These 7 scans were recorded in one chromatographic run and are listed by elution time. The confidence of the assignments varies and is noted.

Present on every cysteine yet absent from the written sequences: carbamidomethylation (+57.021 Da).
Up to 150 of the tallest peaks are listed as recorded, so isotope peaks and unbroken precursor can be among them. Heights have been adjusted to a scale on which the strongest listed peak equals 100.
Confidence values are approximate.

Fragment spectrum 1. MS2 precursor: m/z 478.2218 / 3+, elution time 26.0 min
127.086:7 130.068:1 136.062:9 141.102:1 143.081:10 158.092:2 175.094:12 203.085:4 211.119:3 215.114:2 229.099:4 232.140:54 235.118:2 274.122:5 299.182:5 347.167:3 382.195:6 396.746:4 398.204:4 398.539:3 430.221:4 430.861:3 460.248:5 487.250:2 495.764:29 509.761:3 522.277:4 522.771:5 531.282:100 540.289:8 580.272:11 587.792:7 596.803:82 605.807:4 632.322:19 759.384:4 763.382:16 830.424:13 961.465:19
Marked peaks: 232.140 -> y2 +GR, 347.167 -> y3 +D, 460.248 -> y4 +I, 580.272 -> y10^2, 430.861 -> y11^3 +M, 143.081 -> b2 +AA, 274.122 -> b3 +M, 158.092 -> y1-NH3, 215.114 -> y2-NH3, 763.382 -> y7-H3PO4, 382.195 -> y7-H3PO4^2, 495.764 -> y9-H3PO4^2, 531.282 -> y10-H3PO4^2, 596.803 -> y11-H3PO4^2, 632.322 -> y12-H3PO4^2, 203.085 -> AM internal, 235.118 -> PH internal, 299.182 -> AAR internal, 430.221 -> MAAR internal
Plausible peptides:
  AAMAARPHS[Phospho]IDGR | very strong
Molecular formula: C55H94N21O20PS
Cleavages seen: 5 of 12
Residues whose order the peaks leave open: A4-S9, G12-R13

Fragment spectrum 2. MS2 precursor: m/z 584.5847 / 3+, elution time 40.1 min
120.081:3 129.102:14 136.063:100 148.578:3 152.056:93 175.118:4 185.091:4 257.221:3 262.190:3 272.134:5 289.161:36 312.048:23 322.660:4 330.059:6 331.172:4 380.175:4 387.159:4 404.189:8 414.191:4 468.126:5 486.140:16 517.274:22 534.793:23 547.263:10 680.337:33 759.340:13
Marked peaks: 175.118 -> y1 +R, 289.161 -> y2 +N, 404.189 -> y3 +D, 517.274 -> y4 +I, 680.337 -> y5 +Y, 331.172 -> b3 +SSR, 272.134 -> y2-NH3, 387.159 -> y3-NH3, 547.263 -> b5-H3PO4, 322.660 -> b6-H3PO4^2, 759.340 -> b7-H3PO4, 380.175 -> b7-H3PO4^2, 120.081 -> Imm-F
Plausible peptides:
  SSRFS[Phospho]PDSQYIDNR | strong
Molecular formula: C70H107N22O29P
Cleavages seen: 6 of 13
Residues whose order the peaks leave open: S1-R3, F4-Q9

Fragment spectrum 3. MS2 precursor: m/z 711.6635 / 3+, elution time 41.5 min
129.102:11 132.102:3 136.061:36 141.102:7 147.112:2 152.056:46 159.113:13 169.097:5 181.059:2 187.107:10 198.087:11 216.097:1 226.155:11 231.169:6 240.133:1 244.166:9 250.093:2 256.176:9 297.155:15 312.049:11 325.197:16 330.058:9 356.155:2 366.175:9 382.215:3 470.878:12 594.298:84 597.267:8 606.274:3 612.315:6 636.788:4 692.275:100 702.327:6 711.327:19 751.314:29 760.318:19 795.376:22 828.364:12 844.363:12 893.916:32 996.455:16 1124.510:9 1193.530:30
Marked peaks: 132.102 -> y1 +L, 231.169 -> y2 +V, 256.176 -> b2 +RV, 692.275 -> b6, 636.788 -> b12^2, 760.318 -> b14^2 +CS, 844.363 -> b16^2 +PA, 325.197 -> b3-H3PO4, 382.215 -> b4-H3PO4, 594.298 -> b6-H3PO4, 996.455 -> b9-H2O, 751.314 -> b14-H2O^2, 795.376 -> b16-H3PO4^2, 141.102 -> PA-CO internal, 159.113 -> SV-CO internal, 169.097 -> PA internal, 187.107 -> SV internal, 198.087 -> QS-H2O internal, 216.097 -> QS internal, 226.155 -> PK internal, 297.155 -> PAQ internal, 356.155 -> PGSN internal
Plausible peptides:
  RVS[Phospho]GPDPKPGSNCSPAQSVL | strong
Molecular formula: C85H142N27O33PS
Cleavages seen: 7 of 19
Residues whose order the peaks leave open: R1-V2, S3-D6, P7-N12, C13-S14, P15-A16, Q17-S18

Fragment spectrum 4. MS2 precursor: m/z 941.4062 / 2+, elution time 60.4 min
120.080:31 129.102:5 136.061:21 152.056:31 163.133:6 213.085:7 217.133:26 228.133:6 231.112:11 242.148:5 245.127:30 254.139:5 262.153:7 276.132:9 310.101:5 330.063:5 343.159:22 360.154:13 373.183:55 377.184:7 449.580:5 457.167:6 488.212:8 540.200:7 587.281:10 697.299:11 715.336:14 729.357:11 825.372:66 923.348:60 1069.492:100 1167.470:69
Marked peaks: 540.200 -> y4, 923.348 -> y8, 1167.470 -> y10 +PF, 228.133 -> b2 +LN, 343.159 -> b3 +D, 587.281 -> b5 +PF, 715.336 -> b6 +Q, 825.372 -> y8-H3PO4, 1069.492 -> y10-H3PO4, 213.085 -> DP internal, 217.133 -> PF-CO internal, 245.127 -> PF internal, 276.132 -> FQ internal, 360.154 -> DPF internal, 373.183 -> PFQ internal, 488.212 -> DPFQ internal, 120.080 -> Imm-F
Plausible peptides:
  LNDPFQPFPGNDS[Phospho]PKE | strong
Molecular formula: C81H117N20O30P
Cleavages seen: 6 of 15
Residues whose order the peaks leave open: L1-N2, P4-F5, P7-F8, P9-D12, S13-E16

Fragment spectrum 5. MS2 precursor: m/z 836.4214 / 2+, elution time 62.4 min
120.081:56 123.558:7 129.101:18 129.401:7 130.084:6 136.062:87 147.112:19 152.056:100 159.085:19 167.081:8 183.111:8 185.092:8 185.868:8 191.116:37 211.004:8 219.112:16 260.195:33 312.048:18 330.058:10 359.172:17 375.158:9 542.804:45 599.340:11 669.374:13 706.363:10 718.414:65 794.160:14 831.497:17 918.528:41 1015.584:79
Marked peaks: 147.112 -> y1 +K, 260.195 -> y2 +L, 718.414 -> y7, 831.497 -> y8 +L, 918.528 -> y9 +S, 1015.584 -> y10 +P, 219.112 -> b2 +AF, 129.101 -> y1-H2O, 130.084 -> y1-NH3, 542.804 -> y11-H3PO4^2, 599.340 -> y12-H3PO4^2, 359.172 -> b4-H2O, 191.116 -> a2, 167.081 -> PS-H2O internal, 185.092 -> PS internal, 120.081 -> Imm-F
Plausible peptides:
  AFGTLS[Phospho]PSLGNSSILK | strong
  AFGT[Phospho]LSPSLGNSSILK | very weak
Molecular formula: C71H119N18O26P
Cleavages seen: 7 of 15
Residues whose order the peaks leave open: A1-F2, G3-S6, G10-I14

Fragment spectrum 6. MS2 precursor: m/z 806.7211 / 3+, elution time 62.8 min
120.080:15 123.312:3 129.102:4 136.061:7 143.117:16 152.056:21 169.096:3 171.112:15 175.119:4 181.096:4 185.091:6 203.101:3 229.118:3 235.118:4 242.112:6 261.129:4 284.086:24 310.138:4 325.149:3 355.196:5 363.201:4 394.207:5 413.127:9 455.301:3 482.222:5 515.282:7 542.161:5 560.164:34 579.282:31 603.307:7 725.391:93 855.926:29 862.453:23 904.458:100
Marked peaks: 175.119 -> y1 +R, 725.391 -> y7, 363.201 -> y7^2, 862.453 -> y8 +H, 855.926 -> y16^2, 904.458 -> y17^2 +P, 171.112 -> b2 +AV, 515.282 -> y10-NH3^2, 355.196 -> b4-H2O, 143.117 -> a2, 185.091 -> TT-H2O internal, 203.101 -> TT internal, 235.118 -> HP internal, 310.138 -> PPD internal, 120.080 -> Imm-F
Plausible peptides:
  AVTTGT[Phospho]PPDFFSAALHPGGEPLR | weak
  AVTT[Phospho]GTPPDFFSAALHPGGEPLR | very weak
  AVT[Phospho]TGTPPDFFSAALHPGGEPLR | very weak

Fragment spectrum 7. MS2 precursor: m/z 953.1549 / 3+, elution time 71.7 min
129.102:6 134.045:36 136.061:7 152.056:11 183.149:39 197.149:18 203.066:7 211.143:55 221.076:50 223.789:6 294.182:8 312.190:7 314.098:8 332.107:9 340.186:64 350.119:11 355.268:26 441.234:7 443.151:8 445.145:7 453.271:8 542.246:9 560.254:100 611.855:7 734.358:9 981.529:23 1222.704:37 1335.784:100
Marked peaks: 134.045 -> y1 +D, 221.076 -> y2 +S, 350.119 -> y3 +E, 560.254 -> y5 +PL, 355.268 -> b3 +KII, 1222.704 -> b11, 611.855 -> b11^2, 1335.784 -> b12 +L, 203.066 -> y2-H2O, 332.107 -> y3-H2O, 542.246 -> y5-H2O, 183.149 -> IP-CO internal, 211.143 -> IP internal, 294.182 -> IPT-H2O internal, 312.190 -> IPT internal, 340.186 -> PLE internal, 441.234 -> PTLE internal, 453.271 -> LPLE internal
Plausible peptides:
  KIIPTLEEGLQLPS[Phospho]PTATSQLPLESD | weak
  KIIPTLEEGLQLPSPTATS[Phospho]QLPLESD | very weak
  KIIPTLEEGLQLPSPTAT[Phospho]SQLPLESD | very weak
  KIIPTLEEGLQLPSPT[Phospho]ATSQLPLESD | very weak

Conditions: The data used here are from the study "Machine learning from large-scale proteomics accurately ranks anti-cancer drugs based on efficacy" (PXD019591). Sample origin: Homo sapiens. Sample details: material: cancer cell line. The proteins had been digested by trypsin. Acquisition instrument: Q Exactive Plus.